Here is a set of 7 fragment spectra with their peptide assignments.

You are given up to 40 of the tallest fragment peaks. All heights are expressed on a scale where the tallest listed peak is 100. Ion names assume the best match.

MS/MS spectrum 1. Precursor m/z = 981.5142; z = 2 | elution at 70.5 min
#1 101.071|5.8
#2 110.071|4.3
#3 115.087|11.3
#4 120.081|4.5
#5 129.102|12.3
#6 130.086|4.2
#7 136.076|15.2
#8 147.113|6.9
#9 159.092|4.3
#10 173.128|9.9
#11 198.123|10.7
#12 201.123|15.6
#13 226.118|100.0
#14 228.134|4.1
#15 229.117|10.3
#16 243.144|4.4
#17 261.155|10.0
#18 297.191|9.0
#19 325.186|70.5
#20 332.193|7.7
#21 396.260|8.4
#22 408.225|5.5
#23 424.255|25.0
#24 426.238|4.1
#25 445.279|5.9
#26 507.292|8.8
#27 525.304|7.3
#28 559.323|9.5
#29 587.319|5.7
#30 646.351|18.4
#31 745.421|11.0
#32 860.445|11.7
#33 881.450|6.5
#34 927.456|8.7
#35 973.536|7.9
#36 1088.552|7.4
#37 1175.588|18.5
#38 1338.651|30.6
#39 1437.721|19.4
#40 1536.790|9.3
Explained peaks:
- PQ internal, 226.118
- PQV internal, 325.186
- y12, 1338.651
- PQVV internal, 424.255
- y13, 1437.721
- y11, 1175.588
- y6, 646.351
- b2, 201.123
- immonium Y, 136.076
- y1-H2O, 129.102
- y8, 860.445
- y7, 745.421
- PQ-CO internal, 198.123
- DI internal, 229.117
- y2, 261.155
- a2, 173.128
- y5, 559.323
- y14, 1536.790
- b5-H2O, 507.292
- y9, 973.536
- y3, 332.193
- y10, 1088.552
- b5, 525.304
- y1, 147.113
- y16^2, 881.450
- y4, 445.279
- immonium Q, 101.071
- PQVVY internal, 587.319
- b4-H2O, 408.225
- y2-H2O, 243.144
- y1-NH3, 130.086
- b4, 426.238
- QV internal, 228.134
Assignment: SLPQVVYSDIDVSNLANK
ID confidence: 0.99
Modified residues: none
Bond coverage: 15 of 17
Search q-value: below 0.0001
Protein match: Anastral spindle 2, isoform A (ana2, Q9XZ31)
Organism: Drosophila melanogaster

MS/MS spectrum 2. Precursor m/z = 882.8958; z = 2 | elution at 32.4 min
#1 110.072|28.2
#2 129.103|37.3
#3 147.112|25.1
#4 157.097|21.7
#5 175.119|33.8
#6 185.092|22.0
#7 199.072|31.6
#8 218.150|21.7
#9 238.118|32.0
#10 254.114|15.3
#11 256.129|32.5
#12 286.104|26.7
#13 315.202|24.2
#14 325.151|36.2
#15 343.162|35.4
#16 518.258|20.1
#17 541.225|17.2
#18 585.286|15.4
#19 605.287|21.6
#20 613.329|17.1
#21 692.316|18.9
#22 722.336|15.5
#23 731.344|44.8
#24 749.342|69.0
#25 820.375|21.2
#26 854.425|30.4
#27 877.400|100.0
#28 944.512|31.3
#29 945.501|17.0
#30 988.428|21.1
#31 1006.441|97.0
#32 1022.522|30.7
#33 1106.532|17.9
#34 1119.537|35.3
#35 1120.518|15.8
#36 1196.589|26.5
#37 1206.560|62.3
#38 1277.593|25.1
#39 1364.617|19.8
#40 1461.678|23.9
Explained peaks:
- y10, 877.400
- y11, 1006.441
- y8, 749.342
- y13, 1206.560
- y16^2, 731.344
- y1-H2O, 129.103
- SPSA internal, 343.162
- y12, 1119.537
- PSA internal, 256.129
- PSA-H2O internal, 238.118
- b2-H2O, 199.072
- b3-H2O, 286.104
- y14, 1277.593
- y1, 147.112
- y16, 1461.678
- SP internal, 185.092
- y2, 218.150
- SP-CO internal, 157.097
- y6, 605.287
- y9, 820.375
- y11-H2O, 988.428
- y5, 518.258
- y15, 1364.617
- y7, 692.316
- b6-H2O, 541.225
- y16-H2O^2, 722.336
- PSASIE internal, 585.286
Assignment: DTSPSASIEGAGSSGNEAK
ID confidence: 0.99
Modified residues: none
Bond coverage: 14 of 18
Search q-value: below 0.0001
Protein match: La-related protein 1 (larp, Q9VAW5)
Organism: Drosophila melanogaster

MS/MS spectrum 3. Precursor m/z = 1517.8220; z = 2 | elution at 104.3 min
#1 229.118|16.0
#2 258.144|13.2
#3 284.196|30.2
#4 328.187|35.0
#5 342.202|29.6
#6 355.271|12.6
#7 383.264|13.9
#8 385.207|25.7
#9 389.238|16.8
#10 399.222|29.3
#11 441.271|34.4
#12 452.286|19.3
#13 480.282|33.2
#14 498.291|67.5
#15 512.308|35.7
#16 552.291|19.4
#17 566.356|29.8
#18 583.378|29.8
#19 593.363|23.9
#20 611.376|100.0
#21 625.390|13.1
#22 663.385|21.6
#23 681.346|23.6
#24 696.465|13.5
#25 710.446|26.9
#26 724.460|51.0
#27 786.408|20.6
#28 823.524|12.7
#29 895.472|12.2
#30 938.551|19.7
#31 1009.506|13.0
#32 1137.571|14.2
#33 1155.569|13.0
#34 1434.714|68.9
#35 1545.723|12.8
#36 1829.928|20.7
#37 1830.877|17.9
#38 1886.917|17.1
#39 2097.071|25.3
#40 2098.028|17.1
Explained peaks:
- b6, 611.376
- y12, 1434.714
- b5, 498.291
- b7, 724.460
- IVD internal, 328.187
- IVDL internal, 441.271
- b5-H2O, 480.282
- b3, 284.196
- a6, 583.378
- DLL internal, 342.202
- GIVD internal, 385.207
- y19, 2097.071
- b6-H2O, 593.363
- y5, 681.346
- y16, 1829.928
- b9, 938.551
- y17, 1886.917
- y3, 389.238
- DL internal, 229.118
- y9, 1137.571
- b4, 383.264
- a7, 696.465
- y2-H2O, 258.144
- y8, 1009.506
- y13-NH3, 1545.723
- b8, 823.524
- a4, 355.271
- y7, 895.472
Assignment: LGIVDLLVDPLGPGLQPAEQNTIEYLEK
ID confidence: 0.99
Modified residues: none
Bond coverage: 15 of 27
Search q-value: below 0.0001
Protein match: Trifunctional enzyme subunit alpha, mitochondrial (Mtpalpha, Q9V397)
Organism: Drosophila melanogaster

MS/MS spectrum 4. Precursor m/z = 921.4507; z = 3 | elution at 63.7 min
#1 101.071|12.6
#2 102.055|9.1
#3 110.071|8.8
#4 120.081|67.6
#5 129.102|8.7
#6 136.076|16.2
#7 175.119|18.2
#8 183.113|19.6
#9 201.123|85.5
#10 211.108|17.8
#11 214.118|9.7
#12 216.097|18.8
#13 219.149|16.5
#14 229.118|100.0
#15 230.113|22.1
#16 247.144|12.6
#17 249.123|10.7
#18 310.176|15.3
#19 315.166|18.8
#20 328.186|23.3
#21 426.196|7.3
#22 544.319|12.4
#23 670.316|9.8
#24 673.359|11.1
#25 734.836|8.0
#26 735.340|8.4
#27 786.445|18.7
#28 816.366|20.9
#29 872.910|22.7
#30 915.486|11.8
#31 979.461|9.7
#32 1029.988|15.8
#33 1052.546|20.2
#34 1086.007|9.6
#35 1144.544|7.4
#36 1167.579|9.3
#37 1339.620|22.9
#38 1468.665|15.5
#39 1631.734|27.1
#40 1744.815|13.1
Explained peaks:
- b2, 229.118
- a2, 201.123
- immonium F, 120.081
- y13, 1631.734
- b3, 328.186
- y11, 1339.620
- y14^2, 872.910
- TQ internal, 230.113
- y13^2, 816.366
- y8, 1052.546
- TNV internal, 315.166
- TN internal, 216.097
- y6, 786.445
- y1, 175.119
- b2-H2O, 211.108
- VF-CO internal, 219.149
- immonium Y, 136.076
- y17^2, 1029.988
- y12, 1468.665
- b3-H2O, 310.176
- y14, 1744.815
- VF internal, 247.144
- immonium Q, 101.071
- y4, 544.319
- y7, 915.486
- y5, 673.359
- FT internal, 249.123
- y11^2, 670.316
- y16^2, 979.461
- NV internal, 214.118
- y9, 1167.579
- a1, 102.055
- immonium H, 110.071
- y12^2 iso1, 735.340
- y12^2, 734.836
- y19^2, 1144.544
Assignment: EVVFTQTNVIYEGDDHELEQQIR
ID confidence: 0.99
Modified residues: none
Bond coverage: 16 of 22
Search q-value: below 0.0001
Protein match: GH09339p (Dmel\CG6654, Q9VFB9)
Organism: Drosophila melanogaster

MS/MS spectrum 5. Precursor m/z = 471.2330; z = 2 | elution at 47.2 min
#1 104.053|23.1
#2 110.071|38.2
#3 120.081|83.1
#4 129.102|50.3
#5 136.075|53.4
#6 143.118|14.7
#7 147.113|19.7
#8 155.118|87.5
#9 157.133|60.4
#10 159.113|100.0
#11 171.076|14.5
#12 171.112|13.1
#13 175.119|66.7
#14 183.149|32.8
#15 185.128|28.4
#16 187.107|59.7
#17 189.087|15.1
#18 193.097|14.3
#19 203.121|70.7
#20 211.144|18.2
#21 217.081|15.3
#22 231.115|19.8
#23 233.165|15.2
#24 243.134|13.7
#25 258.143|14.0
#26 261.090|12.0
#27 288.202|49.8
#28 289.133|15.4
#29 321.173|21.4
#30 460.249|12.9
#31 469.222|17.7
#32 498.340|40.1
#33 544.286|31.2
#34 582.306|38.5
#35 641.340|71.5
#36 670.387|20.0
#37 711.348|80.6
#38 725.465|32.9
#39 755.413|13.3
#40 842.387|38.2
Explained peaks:
- y5, 711.348
- a2, 203.121
- y1, 175.119
- immonium Y, 136.075
- y4, 582.306
- y6, 842.387
- immonium M, 104.053
- b2, 231.115
- y3, 469.222
- y2-NH3, 289.133
Assignment: VMELYMR
ID confidence: 0.99
Modified residues: none
Bond coverage: 5 of 6
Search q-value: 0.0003

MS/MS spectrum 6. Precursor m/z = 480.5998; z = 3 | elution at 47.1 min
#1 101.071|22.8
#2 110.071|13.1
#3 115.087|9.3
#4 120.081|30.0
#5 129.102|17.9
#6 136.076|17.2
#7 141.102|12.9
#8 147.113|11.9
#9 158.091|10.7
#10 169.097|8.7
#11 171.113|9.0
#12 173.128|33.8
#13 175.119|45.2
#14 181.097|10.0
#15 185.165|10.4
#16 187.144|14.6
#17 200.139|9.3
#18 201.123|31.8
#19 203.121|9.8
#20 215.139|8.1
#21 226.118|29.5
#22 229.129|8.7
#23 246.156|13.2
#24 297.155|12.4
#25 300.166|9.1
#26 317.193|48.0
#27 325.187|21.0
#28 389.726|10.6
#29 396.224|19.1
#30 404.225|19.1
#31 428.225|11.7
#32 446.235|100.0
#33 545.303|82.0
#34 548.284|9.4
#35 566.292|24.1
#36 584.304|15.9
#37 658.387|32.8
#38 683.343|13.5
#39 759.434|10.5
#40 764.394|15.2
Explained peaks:
- y4, 446.235
- y5, 545.303
- y3, 317.193
- y1, 175.119
- y6, 658.387
- immonium Q, 101.071
- b8-H2O, 764.394
- y2, 246.156
- y4-H2O, 428.225
- y1-NH3, 158.091
- AK internal, 200.139
- y3-NH3, 300.166
- y2-NH3, 229.129
Assignment: (-17.03)-QLADATAKLVEAAR
ID confidence: 0.90
Modified residues: cyclisation to pyroglutamate on the N-terminus
Bond coverage: 6 of 13
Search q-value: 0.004
Protein match: Rhea, isoform B (rhea, Q9VSL8)
Organism: Drosophila melanogaster

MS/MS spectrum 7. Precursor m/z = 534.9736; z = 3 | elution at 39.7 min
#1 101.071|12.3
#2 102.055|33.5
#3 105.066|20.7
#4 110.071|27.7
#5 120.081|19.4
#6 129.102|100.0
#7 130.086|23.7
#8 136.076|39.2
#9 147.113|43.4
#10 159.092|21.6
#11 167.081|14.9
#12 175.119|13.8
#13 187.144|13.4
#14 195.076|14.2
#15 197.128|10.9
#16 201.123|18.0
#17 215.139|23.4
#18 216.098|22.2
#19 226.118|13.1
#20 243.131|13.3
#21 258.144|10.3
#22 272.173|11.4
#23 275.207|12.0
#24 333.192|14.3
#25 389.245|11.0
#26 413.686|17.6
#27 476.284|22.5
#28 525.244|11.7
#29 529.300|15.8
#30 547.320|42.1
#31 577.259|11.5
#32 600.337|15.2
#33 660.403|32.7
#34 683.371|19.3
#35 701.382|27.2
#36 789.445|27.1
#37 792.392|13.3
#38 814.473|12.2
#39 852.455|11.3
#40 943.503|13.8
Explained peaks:
- y1-H2O, 129.102
- y1, 147.113
- y5, 547.320
- immonium E, 102.055
- y6, 660.403
- b7, 701.382
- y7, 789.445
- y1-NH3, 130.086
- y4, 476.284
- b7-H2O, 683.371
- b5, 529.300
- b6, 600.337
- b9, 943.503
- b8, 814.473
- y2, 275.207
- y3, 389.245
Assignment: KLATDATLELASNKK
ID confidence: 0.99
Modified residues: none
Bond coverage: 10 of 14
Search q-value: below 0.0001
Protein match: Ribosomal L1 domain-containing protein CG13096 (CG13096, Q9VLK2)
Organism: Drosophila melanogaster

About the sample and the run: organism=Drosophila melanogaster. Protease for the digest: trypsin. Spectra were acquired by HCD fragmentation; the instrument was Q Exactive.